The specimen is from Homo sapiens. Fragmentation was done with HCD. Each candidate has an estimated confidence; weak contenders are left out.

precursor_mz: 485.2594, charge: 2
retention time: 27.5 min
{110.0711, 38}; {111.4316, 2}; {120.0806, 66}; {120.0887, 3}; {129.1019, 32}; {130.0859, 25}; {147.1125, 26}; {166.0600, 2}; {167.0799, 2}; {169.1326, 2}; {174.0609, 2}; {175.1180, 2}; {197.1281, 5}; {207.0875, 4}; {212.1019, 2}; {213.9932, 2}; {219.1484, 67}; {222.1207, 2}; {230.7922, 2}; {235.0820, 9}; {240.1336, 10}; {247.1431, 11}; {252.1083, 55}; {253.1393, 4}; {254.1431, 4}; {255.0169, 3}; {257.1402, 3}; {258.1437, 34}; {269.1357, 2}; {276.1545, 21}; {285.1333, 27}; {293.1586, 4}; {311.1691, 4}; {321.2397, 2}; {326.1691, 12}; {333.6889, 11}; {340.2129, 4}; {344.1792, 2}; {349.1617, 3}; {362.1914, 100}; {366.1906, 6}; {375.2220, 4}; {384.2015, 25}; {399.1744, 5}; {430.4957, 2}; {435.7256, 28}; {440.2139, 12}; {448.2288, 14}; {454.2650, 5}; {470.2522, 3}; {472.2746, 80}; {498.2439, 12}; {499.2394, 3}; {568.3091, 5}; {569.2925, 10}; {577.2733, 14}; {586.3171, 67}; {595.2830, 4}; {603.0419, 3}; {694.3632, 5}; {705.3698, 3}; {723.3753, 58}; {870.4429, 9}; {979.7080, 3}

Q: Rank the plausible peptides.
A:
1) VFHNPVEK, almost certain

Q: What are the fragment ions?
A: y(1) (147.1125) | y(2) (276.1545) | y(3) (375.2220) | y(4) (472.2746) | y(5) (586.3171) | y(6) (723.3753) | y(6)^2+ (362.1914) | y(7) (870.4429) | y(7)^2+ (435.7256) | b(2) (247.1431) | b(3) (384.2015) | b(4) (498.2439) | b(6) (694.3632) | y(1)-18 (129.1019) | y(1)-17 (130.0859) | y(2)-18 (258.1437) | y(4)-18 (454.2650) | y(5)-18 (568.3091) | y(5)-17 (569.2925) | y(6)-18 (705.3698) | b(3)-18 (366.1906) | a(2) (219.1484) | a(4) (470.2522) | internal PV-28 (169.1326) | internal PV (197.1281) | internal NP (212.1019) | internal HN (252.1083) | internal FH-28 (257.1402) | internal FH (285.1333) | internal NPV (311.1691) | internal PVE (326.1691) | internal HNP (349.1617) | internal FHN (399.1744) | internal NPVE (440.2139) | internal HNPV (448.2288) | imm(H) (110.0711) | imm(F) (120.0806)

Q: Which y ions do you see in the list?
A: y1, y2, y3, y4, y5, y6 and y7.

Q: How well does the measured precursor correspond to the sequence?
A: The m/z should be 485.2613 in theory, so the error is -3.8 ppm.

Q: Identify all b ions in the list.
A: b2, b3, b4 and b6.

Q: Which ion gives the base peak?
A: That's y(6)^2+ at m/z 362.1914, in other words the last 6 residues (HNPVEK), charge 2+.